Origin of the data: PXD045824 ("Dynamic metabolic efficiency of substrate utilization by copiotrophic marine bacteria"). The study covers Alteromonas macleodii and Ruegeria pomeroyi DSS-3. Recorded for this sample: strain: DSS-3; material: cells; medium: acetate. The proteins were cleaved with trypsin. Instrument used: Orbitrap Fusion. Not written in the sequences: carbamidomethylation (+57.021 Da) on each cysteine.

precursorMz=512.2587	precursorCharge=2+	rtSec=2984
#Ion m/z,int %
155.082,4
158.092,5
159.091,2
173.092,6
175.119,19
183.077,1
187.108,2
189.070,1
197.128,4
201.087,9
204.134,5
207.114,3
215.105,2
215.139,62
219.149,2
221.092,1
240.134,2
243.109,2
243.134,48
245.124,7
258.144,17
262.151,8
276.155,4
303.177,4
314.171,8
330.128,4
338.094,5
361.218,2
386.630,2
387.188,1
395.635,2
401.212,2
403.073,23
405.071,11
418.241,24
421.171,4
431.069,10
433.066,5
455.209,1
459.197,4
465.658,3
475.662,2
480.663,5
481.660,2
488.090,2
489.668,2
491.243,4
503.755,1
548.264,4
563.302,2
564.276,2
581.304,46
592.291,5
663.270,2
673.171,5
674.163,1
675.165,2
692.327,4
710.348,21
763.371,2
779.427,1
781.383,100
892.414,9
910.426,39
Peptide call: IEAEYGVSR, probability 99%
Chemical formula: C44H70N12O16
Calculated mass: 1022.5033 Da
Error: -0.4 ppm
Explained intensity: 72%
Cleavages seen: 8 of 8
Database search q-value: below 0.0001
Species: Ruegeria pomeroyi
Precursor neutral mass: 1022.503 Da
Order not shown by the fragments: none
What each peak is:
y1 175.119
y2 262.151
y3 361.218
y4 418.241
y5 581.304
y6 710.348
y7 781.383
y8 910.426
b2 243.134
b3 314.171
y1-NH3 158.092
y2-NH3 245.124
y4-NH3 401.212
y5-NH3 564.276
y7-H2O 763.371
y8-H2O 892.414
a2 215.139
int(EA-CO) 173.092
int(EA-H2O) 183.077
int(VS) 187.108
int(EA) 201.087
int(YG) 221.092
int(EAE) 330.128
int(AEYG) 421.171